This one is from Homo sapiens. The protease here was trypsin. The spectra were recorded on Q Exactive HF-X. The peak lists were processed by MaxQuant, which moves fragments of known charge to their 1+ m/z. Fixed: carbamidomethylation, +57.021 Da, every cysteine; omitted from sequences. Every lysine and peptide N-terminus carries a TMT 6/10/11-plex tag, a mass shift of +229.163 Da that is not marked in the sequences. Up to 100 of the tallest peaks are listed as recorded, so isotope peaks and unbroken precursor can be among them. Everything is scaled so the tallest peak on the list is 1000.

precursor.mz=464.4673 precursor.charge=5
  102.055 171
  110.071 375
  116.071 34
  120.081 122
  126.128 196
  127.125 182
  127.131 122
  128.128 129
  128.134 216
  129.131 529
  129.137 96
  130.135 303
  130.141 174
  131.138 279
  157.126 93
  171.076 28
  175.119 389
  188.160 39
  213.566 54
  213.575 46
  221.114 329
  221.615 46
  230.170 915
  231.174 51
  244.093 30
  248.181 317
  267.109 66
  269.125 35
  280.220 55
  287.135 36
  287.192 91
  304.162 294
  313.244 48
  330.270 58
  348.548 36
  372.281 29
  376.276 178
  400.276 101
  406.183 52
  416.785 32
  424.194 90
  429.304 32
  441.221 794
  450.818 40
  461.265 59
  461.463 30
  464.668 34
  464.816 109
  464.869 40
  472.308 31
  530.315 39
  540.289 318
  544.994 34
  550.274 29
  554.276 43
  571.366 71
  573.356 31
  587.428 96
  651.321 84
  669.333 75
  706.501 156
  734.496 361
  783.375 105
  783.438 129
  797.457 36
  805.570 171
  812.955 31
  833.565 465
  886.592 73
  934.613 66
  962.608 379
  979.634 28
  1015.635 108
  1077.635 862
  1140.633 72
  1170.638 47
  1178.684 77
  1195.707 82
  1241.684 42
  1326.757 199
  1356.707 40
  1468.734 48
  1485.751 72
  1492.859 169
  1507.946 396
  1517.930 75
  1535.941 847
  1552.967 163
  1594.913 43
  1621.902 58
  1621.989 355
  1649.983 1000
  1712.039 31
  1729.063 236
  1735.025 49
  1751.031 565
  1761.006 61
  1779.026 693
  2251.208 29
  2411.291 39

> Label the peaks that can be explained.
102.055 [imm. E] | 110.071 [imm. H] | 120.081 [imm. F] | 126.128 [tag reporter] | 127.125 [tag reporter] | 127.131 [tag reporter] | 128.128 [tag reporter] | 128.134 [tag reporter] | 129.131 [tag reporter] | 129.137 [tag reporter] | 130.135 [tag reporter] | 130.141 [tag reporter] | 131.138 [tag reporter] | 175.119 [y1] | 221.114 [y3++] | 221.615 [y3++ isotope] | 230.170 [cleaved tag] | 231.174 [cleaved tag isotope] | 244.093 [internal-NE] | 267.109 [internal-HE] | 287.135 [y2-NH3] | 304.162 [y2] | 424.194 [y3-NH3] | 441.221 [y3] | 472.308 [internal-KN] | 530.315 [b5-H2O++] | 540.289 [y4] | 573.356 [internal-TKN] | 587.428 [b1] | 651.321 [y5-H2O] | 669.333 [y5] | 706.501 [a2] | 734.496 [b2] | 783.375 [y6] | 805.570 [a3] | 833.565 [b3] | 934.613 [a4] | 962.608 [b4] | 1077.635 [b5] | 1140.633 [y7] | 1178.684 [b6] | 1241.684 [y8] | 1356.707 [y9] | 1468.734 [y10-NH3] | 1485.751 [y10] | 1507.946 [a7] | 1517.930 [b7-H2O] | 1535.941 [b7] | 1621.989 [a8] | 1649.983 [b8] | 1751.031 [a9] | 1761.006 [b9-H2O] | 1779.026 [b9]

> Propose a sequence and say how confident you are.
KFVEDTKNEVHER (prob. 0.99)

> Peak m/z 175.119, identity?
The ion y1 accounts for m/z 175.119: the last residue (R), charge 1+.

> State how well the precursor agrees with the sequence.
Against the calculated m/z of 464.4673, the error is +0.1 ppm.

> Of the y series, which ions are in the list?
y1, y2, y3, y4, y5, y6, y7, y8, y9 and y10.